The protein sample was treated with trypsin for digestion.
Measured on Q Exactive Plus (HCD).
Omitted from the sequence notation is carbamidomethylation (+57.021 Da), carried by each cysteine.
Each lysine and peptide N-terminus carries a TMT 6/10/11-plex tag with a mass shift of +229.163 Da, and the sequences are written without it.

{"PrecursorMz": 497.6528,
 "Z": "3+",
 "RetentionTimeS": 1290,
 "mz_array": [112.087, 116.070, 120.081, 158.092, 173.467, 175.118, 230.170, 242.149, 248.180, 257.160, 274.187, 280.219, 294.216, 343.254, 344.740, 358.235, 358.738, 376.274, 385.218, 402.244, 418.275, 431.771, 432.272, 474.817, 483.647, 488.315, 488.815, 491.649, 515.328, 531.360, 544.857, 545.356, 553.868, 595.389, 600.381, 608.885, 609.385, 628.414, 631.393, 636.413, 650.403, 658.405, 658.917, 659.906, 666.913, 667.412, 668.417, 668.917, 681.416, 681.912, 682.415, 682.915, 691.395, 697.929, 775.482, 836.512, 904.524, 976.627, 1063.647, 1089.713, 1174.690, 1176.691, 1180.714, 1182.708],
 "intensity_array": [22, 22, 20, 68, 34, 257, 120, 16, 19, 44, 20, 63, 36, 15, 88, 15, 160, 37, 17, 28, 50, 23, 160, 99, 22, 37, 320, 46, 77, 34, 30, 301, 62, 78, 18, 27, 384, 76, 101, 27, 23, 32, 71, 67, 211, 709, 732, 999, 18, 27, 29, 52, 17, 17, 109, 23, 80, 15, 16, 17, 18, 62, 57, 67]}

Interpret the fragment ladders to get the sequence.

In neutral form, the 3+ precursor at m/z 497.6528 has a mass of 1489.937 Da.

Beginning at water plus a proton (19.018), read the y ions from the C-terminus:
y1 175.118: +156.100 = R
y2 274.187: +99.069 = V
y3 402.244: +128.057 = Q
y4 515.328: +113.084 = L/I
y5 628.414: +113.086 = L/I
y6 775.482: +147.068 = F
y7 904.524: +129.042 = E
End of the y ladder to MH+: 586.42 = K(+229.16) with the terminal +229.16

From the N-terminus, the b series, with one proton (1.007) as its origin:
b? 976.627: +975.620 = residues not identified by this step
b? 1089.713: +113.086 = L/I
Mass difference, last b ion to MH+ minus H2O: 383.22 = residues not identified by this step

Assigned peptide KEFILQVR, theoretical mass 1489.939 Da. The ladders do not distinguish L from I.

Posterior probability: 0.99
Matched peaks: 609.385 [b6 2+], 488.815 [b4 2+], 545.356 [b5 2+], 175.118 [y1], 432.272 [b3 2+], 358.738 [b2 2+], 230.170 [tag ion], 775.482 [y6], 904.524 [y7], 515.328 [y4], 628.414 [y5], 658.917 [b7 2+], 158.092 [y1-NH3], 491.649 [precursor-H2O 3+], 257.160 [y2-NH3], 294.216 [b1 2+], 402.244 [y3], 650.403 [b7-NH3 2+], 112.087 [R-NH3 immonium], 120.081 [F immonium], 274.187 [y2], 600.381 [b6-H2O 2+], 385.218 [y3-NH3], 1089.713 [b5], 976.627 [b4]